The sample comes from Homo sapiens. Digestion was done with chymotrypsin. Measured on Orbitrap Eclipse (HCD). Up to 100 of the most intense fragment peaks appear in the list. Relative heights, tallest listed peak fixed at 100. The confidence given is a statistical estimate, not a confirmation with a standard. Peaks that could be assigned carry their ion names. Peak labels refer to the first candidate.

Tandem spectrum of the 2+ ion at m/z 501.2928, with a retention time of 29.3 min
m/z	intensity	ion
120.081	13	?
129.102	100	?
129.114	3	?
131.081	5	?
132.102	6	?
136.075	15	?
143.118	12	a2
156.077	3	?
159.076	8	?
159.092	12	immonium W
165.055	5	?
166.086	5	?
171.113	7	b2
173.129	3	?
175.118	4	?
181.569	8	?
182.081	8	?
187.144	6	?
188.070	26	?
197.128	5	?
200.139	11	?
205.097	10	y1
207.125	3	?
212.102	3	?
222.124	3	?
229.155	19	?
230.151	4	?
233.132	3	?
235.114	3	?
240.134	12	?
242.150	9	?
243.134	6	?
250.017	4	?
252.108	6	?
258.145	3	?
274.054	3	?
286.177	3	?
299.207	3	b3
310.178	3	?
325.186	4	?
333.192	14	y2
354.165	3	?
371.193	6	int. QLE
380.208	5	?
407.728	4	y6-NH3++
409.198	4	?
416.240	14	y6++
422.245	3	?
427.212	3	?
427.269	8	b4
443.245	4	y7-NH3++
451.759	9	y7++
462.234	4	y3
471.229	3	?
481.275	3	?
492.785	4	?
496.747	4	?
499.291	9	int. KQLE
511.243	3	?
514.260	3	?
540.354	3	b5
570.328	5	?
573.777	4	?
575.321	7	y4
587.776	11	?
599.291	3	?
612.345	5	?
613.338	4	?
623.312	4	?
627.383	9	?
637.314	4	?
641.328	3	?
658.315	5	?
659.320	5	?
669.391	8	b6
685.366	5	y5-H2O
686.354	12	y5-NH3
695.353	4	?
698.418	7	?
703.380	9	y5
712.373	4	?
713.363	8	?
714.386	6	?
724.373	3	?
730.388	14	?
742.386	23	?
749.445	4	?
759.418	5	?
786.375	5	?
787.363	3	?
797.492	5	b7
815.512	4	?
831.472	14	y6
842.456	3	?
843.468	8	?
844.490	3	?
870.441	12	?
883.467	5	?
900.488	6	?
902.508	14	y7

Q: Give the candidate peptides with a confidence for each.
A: VAKQLEKW
Est. probability: 0.99

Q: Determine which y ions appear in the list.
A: y1, y2, y3, y4, y5, y6 and y7.

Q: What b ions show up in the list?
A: b2, b3, b4, b5, b6 and b7.

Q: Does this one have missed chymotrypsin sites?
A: The number of missed sites is 1: after L5.

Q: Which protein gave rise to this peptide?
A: Rapamycin-insensitive companion of mTOR (RICTOR, Q6R327), residues 824 to 831.